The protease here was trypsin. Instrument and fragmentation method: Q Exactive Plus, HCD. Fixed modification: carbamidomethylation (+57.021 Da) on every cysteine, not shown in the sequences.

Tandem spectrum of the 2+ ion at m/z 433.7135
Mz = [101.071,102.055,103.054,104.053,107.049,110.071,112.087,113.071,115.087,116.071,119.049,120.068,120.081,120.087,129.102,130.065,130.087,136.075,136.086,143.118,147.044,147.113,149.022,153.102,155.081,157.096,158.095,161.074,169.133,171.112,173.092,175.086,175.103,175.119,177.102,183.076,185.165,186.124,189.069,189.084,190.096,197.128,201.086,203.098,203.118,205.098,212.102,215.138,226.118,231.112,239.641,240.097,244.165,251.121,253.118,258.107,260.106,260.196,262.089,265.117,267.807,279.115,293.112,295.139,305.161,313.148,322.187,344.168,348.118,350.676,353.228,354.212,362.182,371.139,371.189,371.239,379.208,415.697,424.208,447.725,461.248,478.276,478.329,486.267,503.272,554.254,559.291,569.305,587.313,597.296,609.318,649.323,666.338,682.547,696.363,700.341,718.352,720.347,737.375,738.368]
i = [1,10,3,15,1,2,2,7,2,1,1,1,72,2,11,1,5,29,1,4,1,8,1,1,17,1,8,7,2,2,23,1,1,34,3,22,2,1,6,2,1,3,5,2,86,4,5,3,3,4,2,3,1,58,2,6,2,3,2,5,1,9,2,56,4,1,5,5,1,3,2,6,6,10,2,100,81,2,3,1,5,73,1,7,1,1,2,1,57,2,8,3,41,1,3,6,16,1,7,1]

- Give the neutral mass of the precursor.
  Using (m/z − 1.00728) × 2, the mass is 865.412 Da.

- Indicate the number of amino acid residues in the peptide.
  Residues: 8.

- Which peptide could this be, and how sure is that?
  {"EAGMVGFR": 0.99}

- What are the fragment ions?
  175.119: y1, 322.187: y2, 379.208: y3, 478.276: y4, 239.641: y4^2+, 609.318: y5, 305.161: y5^2+, 666.338: y6, 737.375: y7, 201.086: b2, 258.107: b3, 158.095: y1-17, 362.182: y3-17, 461.248: y4-17, 720.347: y7-17, 183.076: b2-18, 240.097: b3-18, 371.139: b4-18, 102.055: a1, 173.092: a2, 129.102: int(VG-28), 157.096: int(VG), 161.074: int(GM-28), 177.102: int(GF-28), 189.069: int(GM), 205.098: int(GF), 260.106: int(AGM), 104.053: immonium M, 112.087: immonium R-17, 120.081: immonium F

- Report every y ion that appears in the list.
  y1, y2, y3, y4, y5, y6 and y7.

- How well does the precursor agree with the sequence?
  Compared with the calculated m/z (433.7131), the error amounts to +1.0 ppm.

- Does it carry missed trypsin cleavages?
  None were missed.